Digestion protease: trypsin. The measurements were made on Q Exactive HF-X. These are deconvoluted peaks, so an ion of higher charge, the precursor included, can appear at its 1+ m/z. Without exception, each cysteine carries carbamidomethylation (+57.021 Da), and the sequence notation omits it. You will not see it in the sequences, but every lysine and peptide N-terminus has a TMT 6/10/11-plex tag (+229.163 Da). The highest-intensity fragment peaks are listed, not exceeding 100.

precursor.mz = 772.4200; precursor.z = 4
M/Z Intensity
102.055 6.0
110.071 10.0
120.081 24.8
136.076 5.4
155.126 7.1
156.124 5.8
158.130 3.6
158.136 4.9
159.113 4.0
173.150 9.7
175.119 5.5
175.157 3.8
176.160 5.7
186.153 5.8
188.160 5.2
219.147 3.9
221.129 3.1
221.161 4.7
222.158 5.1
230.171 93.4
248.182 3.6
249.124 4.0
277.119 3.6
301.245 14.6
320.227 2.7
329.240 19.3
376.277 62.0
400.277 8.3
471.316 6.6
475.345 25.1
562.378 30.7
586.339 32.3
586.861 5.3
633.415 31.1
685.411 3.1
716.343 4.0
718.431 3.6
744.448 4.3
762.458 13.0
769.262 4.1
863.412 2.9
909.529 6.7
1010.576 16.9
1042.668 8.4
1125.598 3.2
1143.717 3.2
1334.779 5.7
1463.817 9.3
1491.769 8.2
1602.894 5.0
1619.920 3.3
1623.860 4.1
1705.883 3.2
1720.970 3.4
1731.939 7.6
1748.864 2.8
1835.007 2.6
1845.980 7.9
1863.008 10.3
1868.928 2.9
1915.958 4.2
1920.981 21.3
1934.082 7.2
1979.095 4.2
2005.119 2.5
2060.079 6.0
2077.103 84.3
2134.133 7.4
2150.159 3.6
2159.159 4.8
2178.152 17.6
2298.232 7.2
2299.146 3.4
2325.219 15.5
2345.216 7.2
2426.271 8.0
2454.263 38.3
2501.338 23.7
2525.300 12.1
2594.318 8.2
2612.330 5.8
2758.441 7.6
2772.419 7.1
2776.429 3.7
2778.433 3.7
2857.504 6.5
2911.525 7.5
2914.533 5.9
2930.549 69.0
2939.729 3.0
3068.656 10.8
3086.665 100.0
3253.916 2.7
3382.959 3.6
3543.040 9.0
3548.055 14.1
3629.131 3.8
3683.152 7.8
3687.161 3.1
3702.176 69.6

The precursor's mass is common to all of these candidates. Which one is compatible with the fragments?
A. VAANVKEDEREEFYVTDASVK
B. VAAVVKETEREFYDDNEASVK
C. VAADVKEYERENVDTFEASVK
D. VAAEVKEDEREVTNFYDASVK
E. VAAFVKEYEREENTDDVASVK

C = VAADVKEYERENVDTFEASVK.

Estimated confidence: almost certain, 99%
Peak identities: {"376.28": "y1", "475.35": "y2", "562.38": "y3", "633.42": "y4", "762.46": "y5", "909.53": "y6", "1010.58": "y7", "1125.60": "y8", "1623.86": "y12", "1915.96": "y14", "2501.34": "y17", "2758.44": "y20", "329.24": "b1", "400.28": "b2", "471.32": "b3", "586.34": "b4", "685.41": "b5", "1042.67": "b6", "1334.78": "b8", "1463.82": "b9", "1619.92": "b10", "1863.01": "b12", "2077.10": "b14", "2178.15": "b15", "2325.22": "b16", "2454.26": "b17", "2525.30": "b18", "2612.33": "b19", "744.45": "y5-H2O", "1602.89": "b10-NH3", "1731.94": "b11-NH3", "1845.98": "b12-NH3", "2060.08": "b14-NH3", "2594.32": "b19-H2O", "301.25": "a1", "1835.01": "a12", "2150.16": "a15", "2426.27": "a17", "3086.67": "precursor", "221.13": "int TF-CO", "249.12": "int TF", "277.12": "int FE", "102.06": "Imm-E", "120.08": "Imm-F", "136.08": "Imm-Y", "230.17": "whole tag"}